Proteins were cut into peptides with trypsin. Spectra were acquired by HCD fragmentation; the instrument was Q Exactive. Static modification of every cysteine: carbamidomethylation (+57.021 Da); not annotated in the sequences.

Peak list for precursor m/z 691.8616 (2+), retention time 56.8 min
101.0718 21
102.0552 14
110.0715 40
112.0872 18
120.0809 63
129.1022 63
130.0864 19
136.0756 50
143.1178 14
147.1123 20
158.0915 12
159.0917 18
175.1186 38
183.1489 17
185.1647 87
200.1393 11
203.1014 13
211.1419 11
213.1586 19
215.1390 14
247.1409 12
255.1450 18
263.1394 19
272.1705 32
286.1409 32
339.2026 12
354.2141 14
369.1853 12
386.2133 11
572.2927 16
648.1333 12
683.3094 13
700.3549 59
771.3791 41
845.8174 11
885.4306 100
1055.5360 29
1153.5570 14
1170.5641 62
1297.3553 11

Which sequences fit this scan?
  LVDGINAGAWNPR (very high)

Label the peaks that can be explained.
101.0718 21 unassigned
102.0552 14 unassigned
110.0715 40 unassigned
112.0872 18 imm R-NH3
120.0809 63 unassigned
129.1022 63 unassigned
130.0864 19 unassigned
136.0756 50 unassigned
143.1178 14 unassigned
147.1123 20 unassigned
158.0915 12 y1-NH3
159.0917 18 imm W
175.1186 38 y1
183.1489 17 unassigned
185.1647 87 a2
200.1393 11 unassigned
203.1014 13 unassigned
211.1419 11 unassigned
213.1586 19 b2
215.1390 14 unassigned
247.1409 12 unassigned
255.1450 18 y2-NH3
263.1394 19 unassigned
272.1705 32 y2
286.1409 32 int DGI
339.2026 12 unassigned
354.2141 14 unassigned
369.1853 12 y3-NH3
386.2133 11 y3
572.2927 16 y4
648.1333 12 unassigned
683.3094 13 unassigned
700.3549 59 y6
771.3791 41 unassigned
845.8174 11 unassigned
885.4306 100 y8
1055.5360 29 y10
1153.5570 14 unassigned
1170.5641 62 y11
1297.3553 11 unassigned

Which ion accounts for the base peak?
The ion at m/z 885.4306 is y8, corresponding to the last 8 residues (NAGAWNPR), charge 1+.

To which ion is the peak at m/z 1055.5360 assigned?
The peak at m/z 1055.5360 comes from y10, that is, the last 10 residues (GINAGAWNPR), charge 1+.

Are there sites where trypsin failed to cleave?
Missed sites: 0.

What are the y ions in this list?
y1, y2, y3, y4, y6, y8, y10 and y11.